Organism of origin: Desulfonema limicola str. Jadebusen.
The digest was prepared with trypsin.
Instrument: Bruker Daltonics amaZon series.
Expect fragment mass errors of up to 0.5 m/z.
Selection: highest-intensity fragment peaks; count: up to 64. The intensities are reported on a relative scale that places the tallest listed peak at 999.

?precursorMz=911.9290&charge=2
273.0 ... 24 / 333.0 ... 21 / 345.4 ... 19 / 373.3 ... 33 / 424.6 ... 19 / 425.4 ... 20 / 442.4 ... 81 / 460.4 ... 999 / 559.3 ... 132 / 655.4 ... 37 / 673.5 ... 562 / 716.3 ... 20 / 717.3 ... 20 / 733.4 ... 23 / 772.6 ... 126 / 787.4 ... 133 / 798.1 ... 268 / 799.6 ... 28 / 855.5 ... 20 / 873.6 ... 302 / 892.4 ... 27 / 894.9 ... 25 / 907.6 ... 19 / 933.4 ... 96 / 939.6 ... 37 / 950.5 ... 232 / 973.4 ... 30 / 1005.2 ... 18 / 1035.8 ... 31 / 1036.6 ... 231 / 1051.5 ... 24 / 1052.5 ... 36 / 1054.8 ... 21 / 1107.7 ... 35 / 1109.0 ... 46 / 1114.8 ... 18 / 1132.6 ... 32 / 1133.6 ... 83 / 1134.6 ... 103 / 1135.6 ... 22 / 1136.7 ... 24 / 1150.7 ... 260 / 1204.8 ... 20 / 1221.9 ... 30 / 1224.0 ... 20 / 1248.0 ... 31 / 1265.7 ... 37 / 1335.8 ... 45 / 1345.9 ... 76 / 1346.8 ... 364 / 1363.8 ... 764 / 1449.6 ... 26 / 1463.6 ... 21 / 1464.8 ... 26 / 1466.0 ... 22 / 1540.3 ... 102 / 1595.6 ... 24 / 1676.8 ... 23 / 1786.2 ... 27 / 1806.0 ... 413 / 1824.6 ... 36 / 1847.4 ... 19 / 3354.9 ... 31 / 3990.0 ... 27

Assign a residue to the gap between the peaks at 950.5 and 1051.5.
It works out to 101.0, which fits threonine (T) (residue mass 101.0).

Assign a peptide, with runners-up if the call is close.
NIMENNAYTVNVPSEK
Chance of being right: 99%

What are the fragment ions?
460.4	y4
559.3	y5
673.5	y6
772.6	y7
873.6	y8
1036.6	y9
1107.7	y10
1221.9	y11
1464.8	y13
716.3	b6
787.4	b7
950.5	b8
1051.5	b9
1150.7	b10
1363.8	b12
1676.8	b15
345.4	y3-H2O
442.4	y4-H2O
655.4	y6-H2O
1204.8	y11-NH3
933.4	b8-NH3
1132.6	b10-H2O
1133.6	b10-NH3
1345.9	b12-H2O
1346.8	b12-NH3
1466.0	y13 isotope

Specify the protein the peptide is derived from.
FMN-binding protein (dnl_44780, A0A975BB90), residues 59 to 74.

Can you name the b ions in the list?
b6, b7, b8, b9, b10, b12 and b15.

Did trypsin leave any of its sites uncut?
Missed cleavages: none.